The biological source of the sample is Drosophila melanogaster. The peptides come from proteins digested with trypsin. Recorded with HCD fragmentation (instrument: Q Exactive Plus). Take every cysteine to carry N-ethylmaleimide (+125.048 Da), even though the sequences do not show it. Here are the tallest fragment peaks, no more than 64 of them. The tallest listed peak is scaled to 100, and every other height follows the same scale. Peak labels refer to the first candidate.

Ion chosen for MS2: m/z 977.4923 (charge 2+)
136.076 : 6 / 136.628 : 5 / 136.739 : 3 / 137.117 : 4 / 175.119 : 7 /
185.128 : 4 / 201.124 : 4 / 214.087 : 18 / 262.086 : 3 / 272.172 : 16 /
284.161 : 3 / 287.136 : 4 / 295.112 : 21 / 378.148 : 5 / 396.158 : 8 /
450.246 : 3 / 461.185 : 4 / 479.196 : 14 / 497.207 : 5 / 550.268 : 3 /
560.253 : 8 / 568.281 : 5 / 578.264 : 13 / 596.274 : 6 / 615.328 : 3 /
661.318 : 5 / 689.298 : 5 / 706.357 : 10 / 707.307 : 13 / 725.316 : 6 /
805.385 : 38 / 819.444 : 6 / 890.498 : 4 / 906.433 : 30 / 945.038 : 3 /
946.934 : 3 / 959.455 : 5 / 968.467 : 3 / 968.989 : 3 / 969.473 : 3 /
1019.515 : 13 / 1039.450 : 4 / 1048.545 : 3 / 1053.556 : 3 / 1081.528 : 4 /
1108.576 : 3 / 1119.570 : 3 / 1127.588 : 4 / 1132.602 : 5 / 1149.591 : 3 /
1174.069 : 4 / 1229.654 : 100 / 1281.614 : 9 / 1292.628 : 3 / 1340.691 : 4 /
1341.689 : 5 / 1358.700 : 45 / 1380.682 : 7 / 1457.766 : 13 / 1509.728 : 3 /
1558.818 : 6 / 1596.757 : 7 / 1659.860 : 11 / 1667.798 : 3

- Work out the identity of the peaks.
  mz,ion
175.119,y_1 +R
450.246,y_3 +FQ
805.385,y_6 +PEE
906.433,y_7 +T
1019.515,y_8 +L
1132.602,y_9 +L
1229.654,y_10 +P
615.328,y_10^2
1358.700,y_11 +E
1457.766,y_12 +V
1558.818,y_13 +T
1659.860,y_14 +T
295.112,b_2 +FM[+15.9949]
396.158,b_3 +T
497.207,b_4 +T
596.274,b_5 +V
725.316,b_6 +E
1048.545,b_9 +PLL
1149.591,b_10 +T
1340.691,y_11-H2O
378.148,b_3-H2O
479.196,b_4-H2O
578.264,b_5-H2O
661.318,b_6-CH4SO
707.307,b_6-H2O
568.281,a_5
201.124,internal-TV
1341.689,y_11-H2O 13C

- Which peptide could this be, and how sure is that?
  FM[+15.9949]TTVEPLLTPEEFQR
Confidence in the match: high
Not ruled out: none found

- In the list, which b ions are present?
  b2, b3, b4, b5, b6, b9 and b10.

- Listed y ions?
  y1, y3, y6, y7, y8, y9, y10, y11, y12, y13 and y14.

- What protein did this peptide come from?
  Carnitine O-Acetyl-Transferase, isoform A (CRAT, Q9VI16), residues 89 to 104 (shared; other genes: 1).

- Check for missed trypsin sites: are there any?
  None were missed.